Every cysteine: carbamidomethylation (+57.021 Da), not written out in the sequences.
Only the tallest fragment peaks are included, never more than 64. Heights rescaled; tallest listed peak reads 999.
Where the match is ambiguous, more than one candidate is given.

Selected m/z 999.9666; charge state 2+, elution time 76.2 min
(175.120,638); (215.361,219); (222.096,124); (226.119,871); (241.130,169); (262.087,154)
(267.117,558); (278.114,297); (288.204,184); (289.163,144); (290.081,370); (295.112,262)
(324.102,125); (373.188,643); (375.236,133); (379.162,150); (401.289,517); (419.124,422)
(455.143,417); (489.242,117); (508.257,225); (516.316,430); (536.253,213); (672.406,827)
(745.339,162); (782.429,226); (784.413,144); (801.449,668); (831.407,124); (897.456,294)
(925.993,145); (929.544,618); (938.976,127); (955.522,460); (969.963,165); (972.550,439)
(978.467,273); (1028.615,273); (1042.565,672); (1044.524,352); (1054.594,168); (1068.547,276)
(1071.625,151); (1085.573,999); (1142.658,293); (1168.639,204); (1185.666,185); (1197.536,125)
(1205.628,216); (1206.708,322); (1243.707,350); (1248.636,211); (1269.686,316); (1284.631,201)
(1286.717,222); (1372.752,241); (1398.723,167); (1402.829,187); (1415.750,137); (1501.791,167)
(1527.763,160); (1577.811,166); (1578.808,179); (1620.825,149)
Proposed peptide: MYCEETNVK(carb)EGVDLLR (90%)
Theoretical neutral mass: 1997.9187 Da | Error: -0.0 ppm | Share of listed intensity explained: 39% | Bond coverage: 13 of 15 | Observed mass: 1997.919 Da
Peak assignments:
175.120	y1+
267.117	a2+
288.204	y2+
295.112	b2+
401.289	y3+
419.124	internal CEE
455.143	b3+
516.316	y4+
672.406	y6+
801.449	y7+
955.522	y8-NH3+
972.550	y8+
1054.594	y9-NH3+
1071.625	y9+
1168.639	y10-NH3+
1185.666	y10+
1269.686	y11-NH3+
1286.717	y11+
1398.723	y12-NH3+
1415.750	y12+
1527.763	y13-NH3+

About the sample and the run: The sample comes from Methanococcus maripaludis. The study asks which genes and proteins of the methanogenic archaeon Methanococcus maripaludis respond to selenium supply. Five replicate cultures grown with selenite (culture 0) were serially passaged eight times in selenium-free medium (cultures 1 to 8), and the proteome and transcriptome of selenium-adequate and selenium-depleted cells were compared. Selenium sources and putative transporter mutants were further tested with a reporter strain. Experimental condition: strain: JJ (DSM 2067); genome: CP026606; material: cells; medium: McSe medium. The proteins had been digested by trypsin. Instrument and fragmentation method: Q Exactive, HCD.